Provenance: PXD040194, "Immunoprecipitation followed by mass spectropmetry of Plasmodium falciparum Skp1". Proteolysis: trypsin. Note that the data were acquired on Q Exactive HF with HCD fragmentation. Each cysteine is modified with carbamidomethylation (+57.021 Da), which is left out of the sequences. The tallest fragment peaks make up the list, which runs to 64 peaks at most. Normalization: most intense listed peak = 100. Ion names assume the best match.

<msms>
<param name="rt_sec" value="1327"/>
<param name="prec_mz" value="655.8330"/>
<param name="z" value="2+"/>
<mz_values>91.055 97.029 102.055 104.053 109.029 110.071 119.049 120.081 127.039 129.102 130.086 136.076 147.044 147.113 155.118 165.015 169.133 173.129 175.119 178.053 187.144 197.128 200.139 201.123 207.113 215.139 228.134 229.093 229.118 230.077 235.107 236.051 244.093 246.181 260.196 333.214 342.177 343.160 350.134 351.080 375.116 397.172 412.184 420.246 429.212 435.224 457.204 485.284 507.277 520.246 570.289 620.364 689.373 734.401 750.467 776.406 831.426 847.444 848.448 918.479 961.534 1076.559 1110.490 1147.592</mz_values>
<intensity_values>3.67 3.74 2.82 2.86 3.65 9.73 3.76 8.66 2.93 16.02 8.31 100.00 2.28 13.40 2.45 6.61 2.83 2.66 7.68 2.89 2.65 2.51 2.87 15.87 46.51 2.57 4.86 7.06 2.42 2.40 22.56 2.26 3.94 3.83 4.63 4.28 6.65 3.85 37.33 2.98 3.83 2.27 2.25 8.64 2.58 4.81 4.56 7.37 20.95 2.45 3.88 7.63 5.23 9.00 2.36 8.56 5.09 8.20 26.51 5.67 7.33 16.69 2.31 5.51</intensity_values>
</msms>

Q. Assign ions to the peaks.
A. 136.076 -> imm. Y, 207.113 -> a(2), 350.134 -> b(3), 848.448 -> y(8), 235.107 -> b(2), 507.277 -> y(5), 1076.559 -> y(10), 129.102 -> y(1)-18, 201.123 -> int(IS), 147.113 -> y(1), 734.401 -> y(7), 420.246 -> y(4), 130.086 -> y(1)-17, 620.364 -> y(6), 961.534 -> y(9), 229.093 -> int(NN), 342.177 -> int(INN), 1147.592 -> y(11), 831.426 -> y(8)-17, 228.134 -> int(IN), 457.204 -> int(DINN), 333.214 -> y(3), 343.160 -> int(DIN), 246.181 -> y(2), 200.139 -> int(IN-28), 173.129 -> int(IS-28), 429.212 -> int(NNIS), 229.118 -> int(DI)

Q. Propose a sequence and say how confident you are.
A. YADINNISSSVK, probability 99%

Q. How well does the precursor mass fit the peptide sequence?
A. The deviation from the calculated m/z of 655.8330 is 0.0 ppm.

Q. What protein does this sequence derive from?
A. Leucine aminopeptidase (LAP, Q8IL11), residues 541 to 552.

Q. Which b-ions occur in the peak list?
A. b2 and b3.

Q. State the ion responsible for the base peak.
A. m/z 136.076 corresponds to imm. Y, i.e. the immonium ion of tyrosine.